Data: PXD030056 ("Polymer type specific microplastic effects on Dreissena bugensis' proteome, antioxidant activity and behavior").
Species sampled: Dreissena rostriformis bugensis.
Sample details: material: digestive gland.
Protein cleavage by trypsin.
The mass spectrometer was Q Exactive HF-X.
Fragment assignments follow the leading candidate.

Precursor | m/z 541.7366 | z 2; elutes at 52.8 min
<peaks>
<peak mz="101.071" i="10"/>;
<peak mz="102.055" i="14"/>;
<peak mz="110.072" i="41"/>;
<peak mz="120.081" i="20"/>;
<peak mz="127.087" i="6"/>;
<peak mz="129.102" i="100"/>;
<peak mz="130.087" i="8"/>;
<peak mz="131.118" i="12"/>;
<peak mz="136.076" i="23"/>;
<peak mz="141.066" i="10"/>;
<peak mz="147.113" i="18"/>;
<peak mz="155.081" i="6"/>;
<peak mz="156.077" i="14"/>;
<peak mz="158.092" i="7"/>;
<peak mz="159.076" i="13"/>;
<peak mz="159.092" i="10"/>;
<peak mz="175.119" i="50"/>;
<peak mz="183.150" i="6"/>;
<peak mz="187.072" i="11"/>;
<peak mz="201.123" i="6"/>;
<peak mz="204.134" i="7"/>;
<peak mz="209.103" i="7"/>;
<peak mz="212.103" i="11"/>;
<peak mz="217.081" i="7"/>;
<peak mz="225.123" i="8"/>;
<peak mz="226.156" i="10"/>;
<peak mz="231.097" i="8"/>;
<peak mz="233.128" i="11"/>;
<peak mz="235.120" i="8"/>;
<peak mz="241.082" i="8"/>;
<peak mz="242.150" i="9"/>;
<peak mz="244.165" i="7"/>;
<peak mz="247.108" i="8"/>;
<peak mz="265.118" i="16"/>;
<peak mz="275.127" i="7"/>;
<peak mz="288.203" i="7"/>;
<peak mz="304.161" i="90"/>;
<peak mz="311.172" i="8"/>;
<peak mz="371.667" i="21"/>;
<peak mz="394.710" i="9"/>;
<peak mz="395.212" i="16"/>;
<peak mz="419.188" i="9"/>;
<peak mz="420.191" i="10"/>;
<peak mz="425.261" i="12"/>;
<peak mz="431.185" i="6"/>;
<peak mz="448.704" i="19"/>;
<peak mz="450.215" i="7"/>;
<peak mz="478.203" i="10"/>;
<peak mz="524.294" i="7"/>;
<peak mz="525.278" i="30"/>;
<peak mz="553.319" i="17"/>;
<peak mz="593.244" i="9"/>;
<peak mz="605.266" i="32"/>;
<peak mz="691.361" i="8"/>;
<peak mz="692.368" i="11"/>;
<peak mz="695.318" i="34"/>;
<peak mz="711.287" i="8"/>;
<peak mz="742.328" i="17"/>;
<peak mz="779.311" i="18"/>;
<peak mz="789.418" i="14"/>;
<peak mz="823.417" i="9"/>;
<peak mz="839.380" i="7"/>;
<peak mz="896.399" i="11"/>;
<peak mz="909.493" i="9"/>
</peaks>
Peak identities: 175.119 = y1 +R, 304.161 = y2 +E, 419.188 = y3 +D, 605.266 = y4 +W, 742.328 = y5 +H, 371.667 = y5^2, 839.380 = y6 +P, 420.191 = y6^2, 896.399 = y7 +G, 448.704 = y7^2, 187.072 = b2 +GE, 478.203 = b5 +GPH, 779.311 = b7 +WD, 158.092 = y1-17, 159.076 = a2, 102.055 = E immonium, 110.072 = H immonium, 159.092 = W immonium
Best candidate: GEGPHWDER 99%
Chemical formula: C46H63N15O16
Matched intensity: 40%
Bonds covered: 7 of 8
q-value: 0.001
Measured neutral mass: 1081.459 Da
Termini: one end was not made by the enzyme
Order not shown by the fragments: G1-E2